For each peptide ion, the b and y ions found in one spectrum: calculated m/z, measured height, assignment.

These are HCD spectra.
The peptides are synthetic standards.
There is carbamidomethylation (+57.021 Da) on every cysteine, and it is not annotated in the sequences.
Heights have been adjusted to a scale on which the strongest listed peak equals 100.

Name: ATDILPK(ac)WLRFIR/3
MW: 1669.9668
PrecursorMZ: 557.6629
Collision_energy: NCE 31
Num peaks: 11
173.092 8 b2
175.119 4 y1
288.119 9 b3
401.203 5 b4
530.824 1 y7^2
579.351 87 y8^2
635.893 56 y9^2
692.435 42 y10^2
749.948 100 y11^2
800.472 8 y12^2
1157.694 1 y8

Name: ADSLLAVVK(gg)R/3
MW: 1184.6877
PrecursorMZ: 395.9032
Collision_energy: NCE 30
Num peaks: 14
175.119 20 y1
187.071 26 b2
258.666 5 y3^2
274.103 17 b3
308.200 6 y4^2
343.719 2 y5^2
387.187 9 b4
417.257 43 y2
500.271 9 b5
516.325 100 y3
571.309 4 b6
615.394 67 y4
686.431 84 y5
799.515 34 y6

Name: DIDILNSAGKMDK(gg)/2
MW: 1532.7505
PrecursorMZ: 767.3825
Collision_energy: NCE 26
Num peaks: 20
229.118 20 b2
261.156 23 y1
344.145 86 b3
376.183 13 y2
457.229 66 b4
507.223 9 y3
570.313 25 b5
595.814 9 y10^2
635.318 6 y4
653.327 20 y11^2
684.356 7 b6
692.340 32 y5
763.377 30 y6
771.388 10 b7
850.409 49 y7
964.452 100 y8
1077.536 91 y9
1158.582 8 b11
1273.609 18 b12
1305.647 9 y11

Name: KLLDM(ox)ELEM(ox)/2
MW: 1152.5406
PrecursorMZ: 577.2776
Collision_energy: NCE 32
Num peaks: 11
166.053 100 y1
242.186 5 b2
295.096 13 y2
355.270 13 b3
373.691 2 b6^2
408.180 4 y3
470.297 12 b4
617.333 6 b5
746.375 33 b6
859.459 22 b7
988.502 20 b8

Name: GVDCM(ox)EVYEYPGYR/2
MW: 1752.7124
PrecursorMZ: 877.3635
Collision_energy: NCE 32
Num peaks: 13
157.097 10 b2
175.119 18 y1
272.124 5 b3
395.204 3 y3
492.257 73 y4
579.190 3 b5
655.320 52 y5
708.233 7 b6
784.362 32 y6
947.426 100 y7
1046.494 40 y8
1175.537 35 y9
1322.572 5 y10

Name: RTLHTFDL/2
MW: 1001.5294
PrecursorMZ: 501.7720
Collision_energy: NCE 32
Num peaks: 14
132.102 7 y1
247.129 16 y2
254.653 48 b4^2
258.156 3 b2
305.177 67 b5^2
371.240 23 b3
378.711 9 b6^2
394.197 3 y3
436.225 100 b7^2
508.299 58 b4
609.347 19 b5
632.304 2 y5
756.415 5 b6
871.442 8 b7

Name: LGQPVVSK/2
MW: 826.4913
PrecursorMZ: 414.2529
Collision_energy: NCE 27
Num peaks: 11
147.113 4 y1
171.113 15 b2
234.145 14 y2
265.171 2 y5^2
299.171 18 b3
329.200 2 y6^2
333.213 13 y3
432.282 3 y4
529.334 100 y5
657.393 7 y6
714.414 56 y7

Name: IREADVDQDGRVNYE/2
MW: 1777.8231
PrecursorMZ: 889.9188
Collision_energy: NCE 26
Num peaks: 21
270.192 6 b2
311.124 6 y2
399.235 6 b3
425.167 2 y3
585.299 69 b5
628.305 12 b11^2
677.839 3 b12^2
684.367 5 b6
734.861 7 b13^2
737.358 100 y6
799.394 77 b7
816.392 16 b14^2
833.377 3 y14^2
852.385 4 y7
927.453 4 b8
980.443 65 y8
1042.480 85 b9
1095.470 6 y9
1194.539 44 y10
1380.603 4 y12
1509.645 5 y13